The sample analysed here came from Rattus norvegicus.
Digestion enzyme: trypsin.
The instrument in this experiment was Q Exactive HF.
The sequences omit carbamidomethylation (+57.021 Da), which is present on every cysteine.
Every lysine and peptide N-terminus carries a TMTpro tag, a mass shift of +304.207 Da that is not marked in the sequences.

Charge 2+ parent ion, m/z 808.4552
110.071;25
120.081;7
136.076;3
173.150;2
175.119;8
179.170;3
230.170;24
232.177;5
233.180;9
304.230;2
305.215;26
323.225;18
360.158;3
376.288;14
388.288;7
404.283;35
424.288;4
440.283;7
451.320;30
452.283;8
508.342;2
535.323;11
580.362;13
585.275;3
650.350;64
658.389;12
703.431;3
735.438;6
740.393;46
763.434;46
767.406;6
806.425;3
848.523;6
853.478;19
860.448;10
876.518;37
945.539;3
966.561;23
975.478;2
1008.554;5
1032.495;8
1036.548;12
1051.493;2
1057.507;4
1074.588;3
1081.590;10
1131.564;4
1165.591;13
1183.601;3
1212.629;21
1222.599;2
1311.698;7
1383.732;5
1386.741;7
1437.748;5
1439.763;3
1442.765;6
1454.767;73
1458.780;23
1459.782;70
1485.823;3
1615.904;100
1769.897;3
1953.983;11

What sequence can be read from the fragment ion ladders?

For the precursor at m/z 808.4552 in charge state 2+, the neutral mass is 1614.896 Da.

y ions read from the C-terminal end; the starting point is water plus a proton (19.018):
y1 451.320: +432.302 = K(+304.21)
y2 580.362: +129.042 = E
y3 740.393: +160.031 = C(+57.02)
y4 853.478: +113.085 = L/I
y5 966.561: +113.083 = L/I
y6 1081.590: +115.029 = D
y7 1212.629: +131.039 = M
Gap between the last y ion and the whole peptide (MH+): 403.27 = V with the terminal +304.21

We read the b series from the N-terminus, starting from a proton (1.007):
b1 404.283: +403.276 = V with the terminal +304.21
b2 535.323: +131.040 = M
b3 650.350: +115.027 = D
b4 763.434: +113.084 = L/I
b5 876.518: +113.084 = L/I
b6 1036.548: +160.030 = C(+57.02)
b7 1165.591: +129.043 = E
Remainder from the last b ion to MH+ minus water: 432.30 = K(+304.21)

Matched to VMDLICEK, 1614.897 Da calc. Caveat: nothing in these steps tells L from I.

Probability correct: 99%
Peak labels:
* 305.215 = whole tag
* 360.158 = internal MDL
* 376.288 = a1
* 404.283 = b1
* 451.320 = y1
* 535.323 = b2
* 580.362 = y2
* 650.350 = b3
* 735.438 = a4
* 740.393 = y3
* 763.434 = b4
* 848.523 = a5
* 853.478 = y4
* 876.518 = b5
* 966.561 = y5
* 1008.554 = a6
* 1036.548 = b6
* 1081.590 = y6
* 1165.591 = b7
* 1212.629 = y7
* 1615.904 = precursor